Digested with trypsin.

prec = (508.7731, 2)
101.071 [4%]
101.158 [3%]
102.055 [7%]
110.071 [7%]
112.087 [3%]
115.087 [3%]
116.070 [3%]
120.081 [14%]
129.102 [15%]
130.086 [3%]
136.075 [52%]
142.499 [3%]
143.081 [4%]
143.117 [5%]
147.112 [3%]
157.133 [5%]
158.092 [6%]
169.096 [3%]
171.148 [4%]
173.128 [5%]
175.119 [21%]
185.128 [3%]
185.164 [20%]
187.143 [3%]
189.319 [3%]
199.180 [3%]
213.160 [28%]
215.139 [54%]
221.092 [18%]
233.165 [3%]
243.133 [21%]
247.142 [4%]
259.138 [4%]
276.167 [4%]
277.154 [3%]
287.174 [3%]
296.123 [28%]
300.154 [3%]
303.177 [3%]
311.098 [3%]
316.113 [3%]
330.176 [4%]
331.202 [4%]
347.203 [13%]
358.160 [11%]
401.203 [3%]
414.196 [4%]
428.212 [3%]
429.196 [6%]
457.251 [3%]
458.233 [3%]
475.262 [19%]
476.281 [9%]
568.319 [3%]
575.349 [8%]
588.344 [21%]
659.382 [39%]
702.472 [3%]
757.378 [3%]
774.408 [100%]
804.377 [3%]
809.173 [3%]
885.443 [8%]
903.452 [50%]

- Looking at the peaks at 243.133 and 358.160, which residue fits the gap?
  Observed 115.027, residue mass 115.027, matched to aspartate (D).

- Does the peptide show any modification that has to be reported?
  No modifications to list.

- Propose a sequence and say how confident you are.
  IEDALQATR
Match confidence: confident, 99%

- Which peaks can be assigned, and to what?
  774.408 -> y7, 215.139 -> a2, 903.452 -> y8, 659.382 -> y6, 243.133 -> b2, 175.119 -> y1, 588.344 -> y5, 475.262 -> y4, 347.203 -> y3, 358.160 -> b3, 885.443 -> y8-H2O, 102.055 -> imm(E), 429.196 -> b4, 158.092 -> y1-NH3, 157.133 -> int AL-CO, 276.167 -> y2, 101.071 -> imm(Q), 330.176 -> y3-NH3, 259.138 -> y2-NH3, 457.251 -> y4-H2O, 428.212 -> int DALQ, 112.087 -> imm(R-NH3), 185.128 -> int AL, 316.113 -> int EDA, 458.233 -> y4-NH3, 757.378 -> y7-NH3, 300.154 -> int DAL, 401.203 -> a4